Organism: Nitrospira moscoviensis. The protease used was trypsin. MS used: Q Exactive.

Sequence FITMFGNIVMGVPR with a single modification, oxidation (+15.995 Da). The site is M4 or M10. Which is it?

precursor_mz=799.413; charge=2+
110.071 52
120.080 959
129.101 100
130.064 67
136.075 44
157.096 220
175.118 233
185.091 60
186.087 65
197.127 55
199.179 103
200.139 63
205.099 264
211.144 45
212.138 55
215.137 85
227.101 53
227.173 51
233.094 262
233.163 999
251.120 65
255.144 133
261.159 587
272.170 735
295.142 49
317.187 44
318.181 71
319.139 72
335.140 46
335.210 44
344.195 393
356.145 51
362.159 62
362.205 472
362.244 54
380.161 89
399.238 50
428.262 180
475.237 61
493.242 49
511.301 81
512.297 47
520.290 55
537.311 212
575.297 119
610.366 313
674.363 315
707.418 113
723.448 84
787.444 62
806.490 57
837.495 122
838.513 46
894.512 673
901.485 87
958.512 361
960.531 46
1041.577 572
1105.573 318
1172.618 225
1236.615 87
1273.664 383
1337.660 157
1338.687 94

Site = M10; peptide = FITMFGNIVM[Oxidation]GVPR. When tested against y6 at 674.363, y9 at 958.512 and y10 at 1105.573, the placement at M10 holds and the placement at M4 does not.

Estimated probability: 99%
Peak annotations: 233.163 a2; 120.080 imm(F); 272.170 y2; 894.512 y9-CH4SO; 261.159 b2; 1041.577 y10-CH4SO; 362.205 b3; 344.195 b3-H2O; 1273.664 y12-CH4SO; 958.512 y9; 1105.573 y10; 674.363 y6; 610.366 y6-CH4SO; 205.099 TM-CO internal; 233.094 TM internal; 175.118 y1; 1172.618 y11-CH4SO; 157.096 GV internal; 428.262 y4; 1337.660 y12; 255.144 y2-NH3; 575.297 y5; 129.101 GV-CO internal; 380.161 TMF internal; 901.485 y8; 1236.615 y11; 215.137 IT internal; 723.448 y7-CH4SO; 319.139 FGN internal; 787.444 y7; 475.237 b4-H2O; 197.127 VP internal; 493.242 b4